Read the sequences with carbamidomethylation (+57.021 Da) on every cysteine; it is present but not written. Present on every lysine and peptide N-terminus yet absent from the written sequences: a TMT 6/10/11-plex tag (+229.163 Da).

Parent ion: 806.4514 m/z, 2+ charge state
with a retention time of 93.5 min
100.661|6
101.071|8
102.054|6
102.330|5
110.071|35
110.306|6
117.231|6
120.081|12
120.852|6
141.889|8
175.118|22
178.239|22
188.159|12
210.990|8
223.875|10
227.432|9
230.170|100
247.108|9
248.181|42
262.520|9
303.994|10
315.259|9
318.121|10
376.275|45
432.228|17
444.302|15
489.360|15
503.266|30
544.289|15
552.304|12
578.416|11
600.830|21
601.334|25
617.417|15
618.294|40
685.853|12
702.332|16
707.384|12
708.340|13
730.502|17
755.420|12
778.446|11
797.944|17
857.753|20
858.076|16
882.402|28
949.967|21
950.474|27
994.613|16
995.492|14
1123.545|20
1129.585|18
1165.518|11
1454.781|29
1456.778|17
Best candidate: SADDTYLQLK, probability 0.98
Modifications: only the fixed ones; Precursor error: -2.4 ppm; Share of listed intensity explained: 37%; Bond coverage: 6 of 9; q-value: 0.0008; Protein match: Pleckstrin homology domain containing A7 (PLEKHA5, A0ABI7XND1); Residues: 698-707; Order taken from the database: S1-D3, T5-Y6
Assignments:
m/z 101.071: imm Q
m/z 230.170: intact tag
m/z 376.275: y1
m/z 489.360: y2
m/z 503.266: b3
m/z 617.417: y3
m/z 618.294: b4
m/z 730.502: y4
m/z 797.944: precursor-NH3(2+)
m/z 882.402: b6
m/z 994.613: y6
m/z 995.492: b7
m/z 1123.545: b8

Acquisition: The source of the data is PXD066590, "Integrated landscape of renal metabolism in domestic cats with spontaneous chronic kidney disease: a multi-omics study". The sample was taken from Felis catus. Digestion: trypsin. The experiment used Orbitrap Fusion Lumos as its mass spectrometer.